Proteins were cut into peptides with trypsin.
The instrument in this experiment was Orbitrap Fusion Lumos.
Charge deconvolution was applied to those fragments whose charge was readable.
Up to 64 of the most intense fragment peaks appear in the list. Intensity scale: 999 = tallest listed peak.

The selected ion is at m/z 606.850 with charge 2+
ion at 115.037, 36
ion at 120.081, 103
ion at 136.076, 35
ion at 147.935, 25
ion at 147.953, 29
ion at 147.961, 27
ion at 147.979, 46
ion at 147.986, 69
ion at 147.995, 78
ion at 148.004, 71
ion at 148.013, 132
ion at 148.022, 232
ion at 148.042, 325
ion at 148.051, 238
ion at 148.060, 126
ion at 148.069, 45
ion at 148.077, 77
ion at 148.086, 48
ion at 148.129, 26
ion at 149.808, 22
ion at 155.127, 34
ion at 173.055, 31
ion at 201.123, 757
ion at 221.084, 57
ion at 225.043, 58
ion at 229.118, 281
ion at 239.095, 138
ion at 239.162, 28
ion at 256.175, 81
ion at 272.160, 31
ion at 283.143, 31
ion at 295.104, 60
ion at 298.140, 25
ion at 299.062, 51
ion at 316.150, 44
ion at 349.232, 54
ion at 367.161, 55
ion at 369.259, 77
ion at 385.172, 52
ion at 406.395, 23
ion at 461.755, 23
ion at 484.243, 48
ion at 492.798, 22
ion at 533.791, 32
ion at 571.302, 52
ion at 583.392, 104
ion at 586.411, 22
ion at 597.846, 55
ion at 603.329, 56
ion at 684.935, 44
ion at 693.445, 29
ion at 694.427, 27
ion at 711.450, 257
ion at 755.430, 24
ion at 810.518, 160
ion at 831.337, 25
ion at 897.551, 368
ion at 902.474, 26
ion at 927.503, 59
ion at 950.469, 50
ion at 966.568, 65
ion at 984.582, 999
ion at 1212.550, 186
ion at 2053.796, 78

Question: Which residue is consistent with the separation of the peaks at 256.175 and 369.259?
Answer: Spacing 113.084 -> leucine or isoleucine (L/I), residue mass 113.084.

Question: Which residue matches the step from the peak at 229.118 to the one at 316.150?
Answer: Gap of 87.032 observed, consistent with residue mass 87.032 for serine (S).

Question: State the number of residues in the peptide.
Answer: Length: 11 residues.

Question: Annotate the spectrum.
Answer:
y1+ 155.127
y2+ 256.175
y3+ 369.259
y5+ 583.392
y6+ 711.450
y7+ 810.518
y8+ 897.551
y9+ 984.582
y9++ 492.798
b2+ 229.118
b3+ 316.150
y6-H2O+ 693.445
y6-NH3+ 694.427
y9-H2O+ 966.568
b3-H2O+ 298.140
b4-H2O+ 385.172
b5-H2O+ 484.243
a2+ 201.123
precursor-H2O++ 597.846

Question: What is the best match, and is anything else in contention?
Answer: DLSSVQTLLTK(+8.01) - 0.99

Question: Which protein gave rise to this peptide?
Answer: Spectrin alpha chain, non-erythrocytic 1 (SPTAN1, Q13813), residues 2007 to 2017.

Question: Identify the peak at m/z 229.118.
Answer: At m/z 229.118 the ion is b2+, which denotes the first 2 residues (DL), charge 1+.

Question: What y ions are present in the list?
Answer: y1, y2, y3, y5, y6, y7, y8 and y9.